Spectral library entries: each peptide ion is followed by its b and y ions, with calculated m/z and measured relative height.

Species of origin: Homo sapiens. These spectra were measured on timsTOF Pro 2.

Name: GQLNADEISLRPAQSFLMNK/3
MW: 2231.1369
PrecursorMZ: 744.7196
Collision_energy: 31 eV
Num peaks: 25
299.171 58 b(3)
392.196 27 y(3)
484.251 26 b(5)
505.280 20 y(4)
518.268 25 y(9)++
596.319 12 y(10)++
599.278 29 b(6)
599.315 20 b(11)++
652.349 16 y(5)
652.861 28 y(11)++
683.360 47 b(13)++
696.377 35 y(12)++
728.321 27 b(7)
739.381 100 y(6)
752.919 25 y(13)++
817.440 36 y(14)++
841.405 29 b(8)
874.954 56 y(15)++
910.472 32 y(16)++
928.437 20 b(9)
938.476 29 y(8)
967.494 60 y(17)++
986.501 23 b(18)++
1024.036 68 y(18)++
1035.529 14 y(9)

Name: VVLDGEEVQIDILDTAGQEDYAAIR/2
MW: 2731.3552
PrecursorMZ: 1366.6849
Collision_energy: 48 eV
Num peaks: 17
288.203 37 y(2)
359.240 37 y(3)
430.277 52 y(4)
593.341 28 y(5)
742.362 100 b(7)
837.410 39 y(7)
841.430 48 b(8)
969.489 26 b(9)
1022.490 56 y(9)
1082.573 15 b(10)
1093.527 61 y(10)
1194.575 56 y(11)
1197.600 46 b(11)
1309.602 26 y(12)
1422.686 24 y(13)
1538.795 26 b(14)
1650.797 71 y(15)

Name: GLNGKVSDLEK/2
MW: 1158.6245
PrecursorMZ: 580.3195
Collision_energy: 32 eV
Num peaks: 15
276.155 45 y(2)
342.177 27 b(4)
389.239 33 y(3)
470.272 55 b(5)
504.266 14 y(4)
569.341 16 b(6)
591.298 100 y(5)
656.373 24 b(7)
690.367 72 y(6)
771.400 12 b(8)
818.462 16 y(7)
875.483 75 y(8)
884.484 24 b(9)
989.526 99 y(9)
1013.526 61 b(10)

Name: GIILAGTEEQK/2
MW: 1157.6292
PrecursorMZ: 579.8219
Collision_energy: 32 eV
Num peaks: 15
275.171 9 y(2)
284.197 41 b(3)
397.281 27 b(4)
404.214 5 y(3)
468.318 9 b(5)
525.340 12 b(6)
533.257 11 y(4)
626.387 8 b(7)
634.304 11 y(5)
691.326 63 y(6)
755.430 11 b(8)
762.363 100 y(7)
875.447 60 y(8)
884.472 3 b(9)
988.531 26 y(9)

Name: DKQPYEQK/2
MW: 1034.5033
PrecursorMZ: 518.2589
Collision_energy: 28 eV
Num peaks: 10
244.129 58 b(2)
372.188 55 b(3)
404.214 100 y(3)
469.241 34 b(4)
567.277 18 y(4)
632.304 37 b(5)
664.330 96 y(5)
761.346 36 b(6)
792.389 51 y(6)
889.405 38 b(7)

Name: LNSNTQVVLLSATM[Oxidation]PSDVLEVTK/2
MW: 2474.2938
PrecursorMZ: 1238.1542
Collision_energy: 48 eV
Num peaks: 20
347.229 73 y(3)
476.271 73 y(4)
589.356 49 y(5)
658.315 72 b(6)
688.424 68 y(6)
757.384 100 b(7)
803.451 57 y(7)
856.452 69 b(8)
969.536 18 b(9)
987.536 82 y(9)
1082.620 78 b(10)
1134.571 14 y(10)
1169.652 68 b(11)
1235.619 14 y(11)
1240.690 65 b(12)
1306.656 73 y(12)
1393.688 50 y(13)
1488.773 28 b(14)
1506.772 15 y(14)
1619.856 69 y(15)

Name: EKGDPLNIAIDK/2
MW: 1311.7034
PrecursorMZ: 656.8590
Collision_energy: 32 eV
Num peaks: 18
262.140 31 y(2)
315.166 27 b(3)
375.224 27 y(3)
430.193 30 b(4)
446.261 35 y(4)
527.246 23 b(5)
559.345 38 y(5)
640.330 28 b(6)
673.388 100 y(6)
754.373 32 b(7)
786.472 20 y(7)
867.457 23 b(8)
883.525 33 y(8)
938.494 30 b(9)
998.552 19 y(9)
1051.578 28 b(10)
1055.573 56 y(10)
1166.605 5 b(11)

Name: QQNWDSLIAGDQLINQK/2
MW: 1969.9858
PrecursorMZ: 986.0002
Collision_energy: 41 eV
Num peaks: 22
257.124 87 b(2)
275.171 50 y(2)
371.167 46 b(3)
389.214 90 y(3)
502.298 81 y(4)
557.247 38 b(4)
615.382 48 y(5)
672.274 56 b(5)
743.441 99 y(6)
759.306 32 b(6)
858.468 23 y(7)
872.390 38 b(7)
915.489 56 y(8)
985.474 100 b(8)
986.527 50 y(9)
1056.511 38 b(9)
1099.611 97 y(10)
1113.532 21 b(10)
1212.695 52 y(11)
1299.727 19 y(12)
1356.618 74 b(12)
1414.754 20 y(13)

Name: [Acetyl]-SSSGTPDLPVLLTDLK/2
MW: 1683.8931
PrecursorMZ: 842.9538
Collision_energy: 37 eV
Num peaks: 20
260.197 66 y(2)
304.114 31 b(3)
361.135 68 b(4)
375.224 50 y(3)
462.183 100 b(5)
476.271 45 y(4)
589.356 24 y(5)
674.263 16 b(7)
702.440 43 y(6)
787.347 50 b(8)
801.508 13 y(7)
884.400 24 b(9)
898.561 72 y(8)
983.468 21 b(10)
1011.645 83 y(9)
1126.672 45 y(10)
1209.636 25 b(12)
1223.725 77 y(11)
1324.772 15 y(12)
1381.794 15 y(13)

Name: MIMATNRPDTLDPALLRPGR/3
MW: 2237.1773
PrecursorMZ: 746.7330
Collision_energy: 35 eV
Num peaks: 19
245.132 37 b(2)
329.193 16 y(3)
376.172 17 b(3)
440.280 100 y(8)++
447.209 15 b(4)
598.378 7 y(5)
604.859 11 y(11)++
680.323 61 b(12)++
711.462 7 y(6)
728.850 20 b(13)++
818.401 9 b(7)
879.552 26 y(8)
896.495 38 y(16)++
932.013 10 y(17)++
955.503 18 b(17)++
994.579 11 y(9)
997.534 19 y(18)++
1030.481 9 b(9)
1359.640 31 b(12)

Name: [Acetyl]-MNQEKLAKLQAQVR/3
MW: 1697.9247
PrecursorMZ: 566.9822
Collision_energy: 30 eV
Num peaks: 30
274.187 24 y(2)
288.101 13 b(2)
402.246 41 y(3)
416.160 23 b(3)
421.764 19 y(7)++
457.283 13 y(8)++
473.283 75 y(4)
493.260 19 b(8)++
513.825 16 y(9)++
545.202 11 b(4)
549.802 21 b(9)++
577.872 30 y(10)++
601.342 27 y(5)
613.832 11 b(10)++
642.393 37 y(11)++
649.350 23 b(11)++
673.297 15 b(5)
706.423 20 y(12)++
713.380 14 b(12)++
714.426 77 y(6)
763.444 100 y(13)++
786.381 24 b(6)
842.521 16 y(7)
857.419 22 b(7)
913.558 16 y(8)
985.514 22 b(8)
1026.642 17 y(9)
1098.598 13 b(9)
1154.737 12 y(10)
1297.693 14 b(11)

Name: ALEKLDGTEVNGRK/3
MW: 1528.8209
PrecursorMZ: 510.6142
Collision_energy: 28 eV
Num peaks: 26
287.177 45 y(5)++
314.171 14 b(3)
351.698 33 y(6)++
360.235 42 y(3)
402.222 58 y(7)++
442.266 27 b(4)
474.278 100 y(4)
479.248 86 b(9)++
488.246 47 y(9)++
544.788 29 y(10)++
555.350 21 b(5)
573.347 57 y(5)
585.804 23 b(11)++
608.836 52 y(11)++
670.377 12 b(6)
673.357 81 y(12)++
702.389 73 y(6)
727.398 30 b(7)
729.899 32 y(13)++
803.437 38 y(7)
828.446 38 b(8)
860.458 19 y(8)
957.489 30 b(9)
975.485 34 y(9)
1056.557 24 b(10)
1088.569 53 y(10)

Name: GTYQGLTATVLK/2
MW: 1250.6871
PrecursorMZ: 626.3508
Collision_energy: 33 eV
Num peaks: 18
260.197 7 y(2)
322.140 4 b(3)
359.265 8 y(3)
450.198 9 b(4)
460.313 5 y(4)
507.220 5 b(5)
531.350 6 y(5)
620.304 4 b(6)
632.398 30 y(6)
721.352 7 b(7)
745.482 17 y(7)
792.389 4 b(8)
802.503 100 y(8)
893.436 6 b(9)
930.562 22 y(9)
992.505 2 b(10)
1093.625 9 y(10)
1105.589 5 b(11)